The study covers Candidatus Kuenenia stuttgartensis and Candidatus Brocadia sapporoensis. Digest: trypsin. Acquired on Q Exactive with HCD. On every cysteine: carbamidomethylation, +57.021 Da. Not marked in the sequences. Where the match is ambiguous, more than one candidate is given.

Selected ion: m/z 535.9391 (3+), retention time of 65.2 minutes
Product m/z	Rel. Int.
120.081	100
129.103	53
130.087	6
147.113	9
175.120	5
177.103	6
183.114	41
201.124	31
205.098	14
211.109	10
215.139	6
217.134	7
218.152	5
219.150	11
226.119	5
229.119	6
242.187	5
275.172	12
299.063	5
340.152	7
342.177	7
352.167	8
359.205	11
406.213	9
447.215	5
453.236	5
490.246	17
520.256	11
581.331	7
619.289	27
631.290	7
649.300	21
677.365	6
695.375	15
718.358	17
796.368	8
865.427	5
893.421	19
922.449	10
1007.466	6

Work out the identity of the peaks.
[(147.11, "y(1)"), (218.15, "y(2)"), (275.17, "y(3)"), (406.21, "y(4)"), (520.26, "y(5)"), (649.30, "y(6)"), (796.37, "y(7)"), (893.42, "y(8)"), (447.22, "y(8)++"), (1007.47, "y(9)"), (229.12, "b(2)"), (129.10, "y(1)-H2O"), (130.09, "y(1)-NH3"), (631.29, "y(6)-H2O"), (211.11, "b(2)-H2O"), (340.15, "b(3)-H2O"), (453.24, "b(4)-H2O"), (581.33, "b(5)-H2O"), (695.38, "b(6)-H2O"), (201.12, "a(2)"), (242.19, "internal LK"), (120.08, "imm. F")]

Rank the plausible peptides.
{"EVELKNPFENMGAK": "very strong, 99%"}

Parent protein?
Chaperonin GroEL (groEL, Q1PY41, Kuenenia stuttgartiensis), residues 59 to 72; it is shared, with other genes numbering 1.

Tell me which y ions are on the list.
y1, y2, y3, y4, y5, y6, y7, y8 and y9.